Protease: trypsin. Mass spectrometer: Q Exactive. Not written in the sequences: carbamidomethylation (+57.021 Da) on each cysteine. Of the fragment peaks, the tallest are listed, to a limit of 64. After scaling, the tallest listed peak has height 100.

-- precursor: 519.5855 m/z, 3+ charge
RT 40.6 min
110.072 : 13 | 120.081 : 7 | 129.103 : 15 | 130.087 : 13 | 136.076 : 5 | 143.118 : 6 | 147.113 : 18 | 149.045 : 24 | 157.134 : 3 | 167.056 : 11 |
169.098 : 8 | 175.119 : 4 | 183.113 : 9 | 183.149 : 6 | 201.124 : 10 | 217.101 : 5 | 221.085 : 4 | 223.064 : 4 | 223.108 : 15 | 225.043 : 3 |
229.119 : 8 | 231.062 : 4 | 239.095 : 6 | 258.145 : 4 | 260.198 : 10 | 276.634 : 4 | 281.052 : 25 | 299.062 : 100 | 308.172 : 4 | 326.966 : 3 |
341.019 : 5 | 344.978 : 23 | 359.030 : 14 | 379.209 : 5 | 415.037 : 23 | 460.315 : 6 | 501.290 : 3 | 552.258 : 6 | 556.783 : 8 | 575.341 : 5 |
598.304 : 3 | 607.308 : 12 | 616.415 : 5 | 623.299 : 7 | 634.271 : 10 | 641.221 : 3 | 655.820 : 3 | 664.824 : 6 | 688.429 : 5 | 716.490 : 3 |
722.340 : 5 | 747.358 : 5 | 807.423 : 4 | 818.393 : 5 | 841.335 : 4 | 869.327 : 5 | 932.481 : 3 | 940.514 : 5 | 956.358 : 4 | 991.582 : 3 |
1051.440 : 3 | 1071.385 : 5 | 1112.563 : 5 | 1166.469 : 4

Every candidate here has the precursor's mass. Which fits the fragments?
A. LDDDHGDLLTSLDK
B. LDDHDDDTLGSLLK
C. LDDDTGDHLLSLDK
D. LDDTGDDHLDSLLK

LDDTGDDHLDSLLK, option D.

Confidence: secure, 99%
Fragment assignments:
mz,ion
110.072,H immonium
129.103,y1-H2O
130.087,y1-NH3
147.113,y1
201.124,a2
229.119,b2
260.198,y2
460.315,y4
556.783,y10 2+
575.341,y5
598.304,y11-H2O 2+
607.308,y11 2+
655.820,y12-H2O 2+
664.824,y12 2+
688.429,y6
722.340,y13 2+
841.335,a8
869.327,b8
940.514,y8
1112.563,y10
1166.469,b11-H2O